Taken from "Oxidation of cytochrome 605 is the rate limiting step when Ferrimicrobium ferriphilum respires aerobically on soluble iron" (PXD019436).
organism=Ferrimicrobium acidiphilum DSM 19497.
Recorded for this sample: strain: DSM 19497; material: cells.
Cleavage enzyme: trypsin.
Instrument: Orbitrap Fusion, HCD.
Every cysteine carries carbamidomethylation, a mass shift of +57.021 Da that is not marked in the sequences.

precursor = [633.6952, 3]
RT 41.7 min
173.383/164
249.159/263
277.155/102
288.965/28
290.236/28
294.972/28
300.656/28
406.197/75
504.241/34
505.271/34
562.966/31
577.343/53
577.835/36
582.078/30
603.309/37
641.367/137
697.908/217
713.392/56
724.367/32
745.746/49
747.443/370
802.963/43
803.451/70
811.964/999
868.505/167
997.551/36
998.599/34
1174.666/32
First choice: YLEVLQRPLALVEAER
Conf.: 99%
Mods: none; Elemental formula: C86H143N23O25; Error: +0.6 ppm; Cleavages seen: 8 of 15; Protein: Putative diguanylate cyclase YfiN (yfiN, A0A0D8FU95)
Labelled peaks:
- y4, 504.241
- y5, 603.309
- y10++, 577.343
- y11++, 641.367
- y12++, 697.908
- y13++, 747.443
- y14++, 811.964
- y15++, 868.505
- b2, 277.155
- b3, 406.197
- b4, 505.271
- y14-H2O++, 802.963
- y14-NH3++, 803.451
- a2, 249.159